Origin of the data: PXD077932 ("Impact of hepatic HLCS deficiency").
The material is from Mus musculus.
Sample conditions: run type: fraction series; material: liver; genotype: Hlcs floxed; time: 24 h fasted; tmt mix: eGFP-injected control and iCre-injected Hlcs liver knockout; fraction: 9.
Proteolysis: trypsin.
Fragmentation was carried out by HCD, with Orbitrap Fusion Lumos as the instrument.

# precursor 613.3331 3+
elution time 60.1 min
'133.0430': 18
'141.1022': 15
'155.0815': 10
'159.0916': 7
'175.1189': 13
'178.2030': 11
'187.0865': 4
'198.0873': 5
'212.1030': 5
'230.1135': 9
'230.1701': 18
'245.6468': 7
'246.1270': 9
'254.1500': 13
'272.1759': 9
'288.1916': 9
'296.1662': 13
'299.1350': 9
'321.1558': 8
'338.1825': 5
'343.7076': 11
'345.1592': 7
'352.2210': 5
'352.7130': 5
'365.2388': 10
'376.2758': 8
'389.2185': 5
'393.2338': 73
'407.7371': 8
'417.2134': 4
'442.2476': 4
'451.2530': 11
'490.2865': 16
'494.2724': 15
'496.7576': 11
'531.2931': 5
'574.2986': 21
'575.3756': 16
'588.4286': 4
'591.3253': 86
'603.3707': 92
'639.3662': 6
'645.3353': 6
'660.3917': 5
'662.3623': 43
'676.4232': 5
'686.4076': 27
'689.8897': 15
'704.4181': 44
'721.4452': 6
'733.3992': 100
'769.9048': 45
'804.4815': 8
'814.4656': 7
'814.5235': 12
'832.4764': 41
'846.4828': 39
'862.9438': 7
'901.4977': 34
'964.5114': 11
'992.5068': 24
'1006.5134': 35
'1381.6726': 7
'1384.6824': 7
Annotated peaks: 175.1189 (y1 +R); 338.1825 (y2 +Y); 494.2724 (y4 +GV); 591.3253 (y5 +P); 296.1662 (y5^2+); 662.3623 (y6 +A); 733.3992 (y7 +A); 846.4828 (y8 +L); 1006.5134 (y9 +C(+57.02)); 393.2338 (b1 +(+229.16)-Y); 490.2865 (b2 +P); 603.3707 (b3 +I); 704.4181 (b4 +T); 832.4764 (b5 +Q); 992.5068 (b6 +C(+57.02)); 321.1558 (y2-17); 574.2986 (y5-17); 645.3353 (y6-17); 686.4076 (b4-18); 814.4656 (b5-18); 365.2388 (a1); 575.3756 (a3); 676.4232 (a4); 804.4815 (a5); 964.5114 (a6); 155.0815 (PG internal); 212.1030 (TQ-18 internal); 230.1135 (TQ internal); 254.1500 (PGV internal); 345.1592 (C(+57.02)LA internal); 417.2134 (PGVY internal); 133.0430 (imm(C(cam))); 230.1701 (whole tag)
Peptide call: (+229.16)-YPITQC(+57.02)LAAPGVYR
Probability: 99%
Modified residues: a TMT 6/10/11-plex tag on the N-terminus and carbamidomethylation on C6
Share of listed intensity explained: 73%
Protein match: Acyl-coenzyme A synthetase ACSM1, mitochondrial (Acsm1, Q91VA0)
Location: 305-318
Protein's organism: Mus musculus
Precursor neutral mass: 1836.977 Da